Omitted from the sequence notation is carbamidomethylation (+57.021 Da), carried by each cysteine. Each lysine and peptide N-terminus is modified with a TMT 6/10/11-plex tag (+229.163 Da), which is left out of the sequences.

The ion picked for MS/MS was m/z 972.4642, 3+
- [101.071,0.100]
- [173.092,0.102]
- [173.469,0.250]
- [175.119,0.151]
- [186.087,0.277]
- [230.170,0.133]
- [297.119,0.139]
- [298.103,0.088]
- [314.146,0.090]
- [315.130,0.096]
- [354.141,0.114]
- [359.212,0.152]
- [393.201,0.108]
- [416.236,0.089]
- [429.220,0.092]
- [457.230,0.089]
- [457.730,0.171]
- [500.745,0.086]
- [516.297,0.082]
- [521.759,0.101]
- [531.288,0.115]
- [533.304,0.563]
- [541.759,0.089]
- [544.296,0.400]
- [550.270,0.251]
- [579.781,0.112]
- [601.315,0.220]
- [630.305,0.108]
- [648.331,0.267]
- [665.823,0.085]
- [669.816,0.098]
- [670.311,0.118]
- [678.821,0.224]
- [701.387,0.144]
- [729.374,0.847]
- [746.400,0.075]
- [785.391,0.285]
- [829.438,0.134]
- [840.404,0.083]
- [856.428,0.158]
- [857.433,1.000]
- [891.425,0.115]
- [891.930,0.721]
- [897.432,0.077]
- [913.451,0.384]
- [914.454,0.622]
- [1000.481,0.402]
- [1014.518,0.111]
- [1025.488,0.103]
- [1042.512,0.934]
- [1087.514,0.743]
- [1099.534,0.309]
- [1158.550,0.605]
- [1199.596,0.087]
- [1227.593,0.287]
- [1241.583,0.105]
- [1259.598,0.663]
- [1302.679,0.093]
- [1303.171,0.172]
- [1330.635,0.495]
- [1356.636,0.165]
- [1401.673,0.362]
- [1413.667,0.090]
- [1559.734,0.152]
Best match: EGQGQQGQGQEGTAATASSGAHDSSLAR (very strong)
Mods: only the fixed ones
Mass error: +3.5 ppm
Matched intensity: 81%
Cleavages seen: 24 of 27
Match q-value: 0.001
Protein: Phosphatidylinositol 3-kinase VPS34 (CTHT_0013240, G0S1D8)
Protein positions: 489-516
Protein's organism: Chaetomium thermophilum
Neutral mass: 2914.371 Da
Assignments:
857.433: b6
1042.512: b8
729.374: b5
1087.514: y11
1259.598: y13
914.454: b7
1158.550: y12
533.304: y5
1330.635: y14
1000.481: y10
544.296: b3
913.451: y9
1401.673: y15
1099.534: b9
1227.593: b10
785.391: y7
186.087: GQ internal
648.331: y6
601.315: b4
1356.636: b11
856.428: y8
1559.734: y17
359.212: b1
175.119: y1
297.119: GQE-H2O internal
829.438: a6
230.170: tag ion
579.781: y12 2+
1014.518: a8
630.305: y13 2+
393.201: y7 2+
1241.583: y13-H2O
1025.488: b8-NH3
173.092: TA internal
101.071: imm(Q)
315.130: GQE internal
1413.667: b12
314.146: QGQ internal
457.230: y9 2+
416.236: b2
1199.596: a10
500.745: y10 2+
665.823: y14 2+
840.404: b6-NH3
516.297: a3
897.432: b7-NH3

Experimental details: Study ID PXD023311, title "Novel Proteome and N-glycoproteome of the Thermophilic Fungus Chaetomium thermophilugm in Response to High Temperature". The sample was obtained from Thermochaetoides thermophila. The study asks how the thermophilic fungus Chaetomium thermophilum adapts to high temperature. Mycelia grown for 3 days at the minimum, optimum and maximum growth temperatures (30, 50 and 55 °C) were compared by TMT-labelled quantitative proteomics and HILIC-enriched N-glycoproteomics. Sample conditions: strain: CGMCC 3.17990; material: mycelium; medium: CCM medium; time: 3 days growth; temperature: 30, 50 and 55 °C mixed in one TMT set; fraction: 4. Protease used: trypsin. Spectra from Q Exactive Plus, fragmentation method HCD.